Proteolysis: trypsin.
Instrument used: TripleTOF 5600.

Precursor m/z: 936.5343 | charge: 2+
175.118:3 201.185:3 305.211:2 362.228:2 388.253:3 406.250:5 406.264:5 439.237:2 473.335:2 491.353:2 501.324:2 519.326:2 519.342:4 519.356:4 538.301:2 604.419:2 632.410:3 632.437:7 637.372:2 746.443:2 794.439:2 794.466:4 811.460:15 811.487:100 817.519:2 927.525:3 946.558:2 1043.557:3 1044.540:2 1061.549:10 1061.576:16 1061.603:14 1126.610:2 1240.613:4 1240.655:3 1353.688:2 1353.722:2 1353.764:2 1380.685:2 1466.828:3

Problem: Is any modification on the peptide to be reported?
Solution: Yes, it is modified: an iTRAQ 8-plex tag on the N-terminus.

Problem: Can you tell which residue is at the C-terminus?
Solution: Arginine, symbol R.

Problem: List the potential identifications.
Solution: (itraq8)-TLINAEDPPMIVVR (confidence 99%)

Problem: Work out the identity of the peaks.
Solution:
m/z 811.49: y7
m/z 1061.58: b7
m/z 632.44: b3
m/z 406.26: b1
m/z 406.25: y7++
m/z 519.34: b2
m/z 794.47: y7-NH3
m/z 1240.66: y11
m/z 1043.56: b7-H2O
m/z 927.53: prec-H2O++
m/z 1466.83: y13
m/z 175.12: y1
m/z 817.52: b5
m/z 501.32: b2-H2O
m/z 1353.72: y12
m/z 491.35: a2
m/z 1126.61: y10
m/z 946.56: b6
m/z 1044.54: b7-NH3

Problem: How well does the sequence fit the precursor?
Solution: theoretical_mz=936.5319; error=+2.5 ppm.